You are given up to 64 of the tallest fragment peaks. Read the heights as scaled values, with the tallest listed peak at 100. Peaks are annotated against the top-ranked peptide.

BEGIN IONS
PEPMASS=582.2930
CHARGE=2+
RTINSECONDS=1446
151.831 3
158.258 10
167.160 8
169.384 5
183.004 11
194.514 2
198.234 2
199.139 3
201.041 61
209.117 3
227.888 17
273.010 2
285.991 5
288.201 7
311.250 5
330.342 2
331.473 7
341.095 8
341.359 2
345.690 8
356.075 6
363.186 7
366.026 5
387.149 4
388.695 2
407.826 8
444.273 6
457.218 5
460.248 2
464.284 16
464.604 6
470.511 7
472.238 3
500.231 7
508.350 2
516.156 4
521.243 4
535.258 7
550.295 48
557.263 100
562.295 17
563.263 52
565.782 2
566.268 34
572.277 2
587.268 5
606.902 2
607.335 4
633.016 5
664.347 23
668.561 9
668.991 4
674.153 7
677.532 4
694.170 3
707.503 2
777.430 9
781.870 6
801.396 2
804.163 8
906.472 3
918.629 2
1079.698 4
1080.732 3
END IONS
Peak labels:
363.186,y3
664.347,y6
777.430,y7
906.472,y8
387.149,b4
500.231,b5
587.268,b6
801.396,b8
472.238,a5
Best candidate: AGQ[Deamidated]EISTISQ[Deamidated]K
Conf.: possible, 45%
Runners-up: none close
Precursor neutral mass: 1162.571 Da

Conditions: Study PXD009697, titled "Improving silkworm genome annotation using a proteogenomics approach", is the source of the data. Sample: Bombyx mori. Proteins extracted, separated by SDS-PAGE, in-gel digested; peptides analysed by shotgun nanoflow LC-MS/MS on an Ettan MDLC system coupled to an LTQ-Orbitrap. The proteins had been digested by trypsin. The instrument in this experiment was LTQ Orbitrap.